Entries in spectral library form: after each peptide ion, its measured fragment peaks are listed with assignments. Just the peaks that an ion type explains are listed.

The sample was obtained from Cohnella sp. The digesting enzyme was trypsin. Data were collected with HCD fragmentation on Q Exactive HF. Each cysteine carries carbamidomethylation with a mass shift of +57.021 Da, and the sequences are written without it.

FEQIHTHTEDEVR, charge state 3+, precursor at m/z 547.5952
(101.072 | 17) [imm(Q)]
(102.056 | 19) [imm(E)]
(110.072 | 39) [imm(H)]
(120.081 | 85) [imm(F)]
(175.119 | 14) [y1]
(249.124 | 100) [a2]
(259.109 | 24) [b2-H2O]
(274.188 | 18) [y2]
(277.119 | 48) [b2]
(403.230 | 5) [y3]
(405.181 | 8) [b3]
(443.212 | 4) [y7^2+]
(493.729 | 8) [y8^2+]
(518.259 | 9) [b4]
(541.587 | 8) [prec-H2O^3+]
(553.250 | 13) [b9-H2O^2+]
(562.262 | 18) [b9^2+]
(609.795 | 7) [y10-H2O^2+]
(618.803 | 7) [y10^2+]
(647.299 | 6) [y5]
(673.826 | 14) [y11-H2O^2+]
(674.323 | 26) [y11-NH3^2+]
(682.830 | 11) [y11^2+]
(738.348 | 12) [b6-H2O]
(747.362 | 15) [y12^2+]
(748.352 | 16) [y6]
(885.409 | 10) [y7]
(986.450 | 12) [y8]
(1123.513 | 4) [b9]
Posterior probability: 99%

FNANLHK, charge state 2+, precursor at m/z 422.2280
(110.072 | 12) [imm(H)]
(120.081 | 100) [imm(F)]
(129.103 | 22) [y1-H2O]
(130.086 | 11) [y1-NH3]
(147.113 | 17) [y1]
(245.092 | 6) [b2-NH3]
(251.149 | 4) [internal-LH]
(262.118 | 7) [b2]
(284.172 | 8) [y2]
(413.715 | 6) [prec-NH3^2+]
(582.338 | 19) [y5]
(679.348 | 10) [y6-NH3]
(696.382 | 18) [y6]
Posterior probability: 90%

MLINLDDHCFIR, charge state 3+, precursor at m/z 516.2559
(104.053 | 46) [imm(M)]
(110.072 | 5) [imm(H)]
(120.081 | 8) [imm(F)]
(133.043 | 4) [imm(C(cam))]
(175.120 | 18) [y1]
(199.181 | 15) [internal-LI-CO]
(200.140 | 14) [internal-IN-CO]
(217.137 | 100) [a2]
(227.176 | 3) [internal-LI]
(228.135 | 30) [internal-IN]
(245.132 | 26) [b2]
(366.684 | 6) [y5^2+]
(424.193 | 5) [y6^2+]
(435.271 | 6) [y3]
(481.712 | 11) [y7^2+]
(538.252 | 20) [y8^2+]
(586.270 | 3) [y9-H2O^2+]
(586.764 | 10) [y9-NH3^2+]
(595.277 | 49) [y9^2+]
(642.810 | 3) [y10-H2O^2+]
(643.307 | 8) [y10-NH3^2+]
(651.819 | 37) [y10^2+]
(708.359 | 11) [y11^2+]
(708.859 | 11) [y11^2+ isotope]
(732.361 | 12) [y5]
(847.395 | 14) [y6]
(962.414 | 22) [y7]
(1075.502 | 9) [y8]
(1189.544 | 8) [y9]
Posterior probability: 99%

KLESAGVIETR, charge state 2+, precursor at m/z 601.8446
(101.108 | 14) [a1]
(102.056 | 43) [imm(E)]
(175.119 | 37) [y1]
(228.136 | 6) [internal-AGV]
(242.189 | 19) [b2]
(276.167 | 45) [y2]
(353.219 | 7) [b3-H2O]
(371.231 | 15) [b3]
(405.214 | 8) [y3]
(518.298 | 13) [y4]
(593.324 | 36) [prec-NH3^2+]
(674.384 | 39) [y6]
(745.415 | 26) [y7]
(832.456 | 56) [y8]
(927.520 | 9) [b9]
(961.497 | 100) [y9]
(1074.584 | 68) [y10]
Posterior probability: 99%